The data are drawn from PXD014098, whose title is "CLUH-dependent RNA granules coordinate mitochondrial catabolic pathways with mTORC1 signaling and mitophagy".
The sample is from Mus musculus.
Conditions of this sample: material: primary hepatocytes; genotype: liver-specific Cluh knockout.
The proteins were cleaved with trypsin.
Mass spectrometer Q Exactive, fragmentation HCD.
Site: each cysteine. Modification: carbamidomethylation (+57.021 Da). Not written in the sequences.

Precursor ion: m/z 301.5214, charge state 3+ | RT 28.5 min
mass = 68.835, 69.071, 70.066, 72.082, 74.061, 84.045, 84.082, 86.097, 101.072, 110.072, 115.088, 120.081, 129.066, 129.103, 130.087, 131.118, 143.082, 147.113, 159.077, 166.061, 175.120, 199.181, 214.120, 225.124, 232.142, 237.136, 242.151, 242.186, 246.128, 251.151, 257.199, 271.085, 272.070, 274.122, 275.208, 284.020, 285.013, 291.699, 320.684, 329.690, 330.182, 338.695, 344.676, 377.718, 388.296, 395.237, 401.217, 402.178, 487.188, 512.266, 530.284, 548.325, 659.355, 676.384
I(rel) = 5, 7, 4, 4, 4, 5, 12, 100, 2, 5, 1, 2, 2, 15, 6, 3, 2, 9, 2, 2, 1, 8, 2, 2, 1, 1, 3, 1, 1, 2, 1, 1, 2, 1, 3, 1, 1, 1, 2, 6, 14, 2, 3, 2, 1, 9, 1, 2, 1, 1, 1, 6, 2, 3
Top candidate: IIQCLKK
P(correct): 0.99
Intensity explained: 74%
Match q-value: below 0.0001
Protein: Lon protease homolog, mitochondrial (Lonp1, Q8CGK3)
Location: 562-568
Explained peaks:
y_1++ 74.061
imm(Q-NH3) 84.045
imm(K-NH3) 84.082
imm(L/I) 86.097
imm(Q) 101.072
y_1-H2O 129.103
y_1-NH3 130.087
y_1 147.113
a_2 199.181
int. IQ 242.151
int. LK 242.186
int. CL-CO 246.128
y_2-H2O 257.199
int. CL 274.122
y_2 275.208
y_5-NH3++ 330.182
y_5++ 338.695
y_3 388.296
y_6++ 395.237
y_4 548.325
y_5-NH3 659.355
y_5 676.384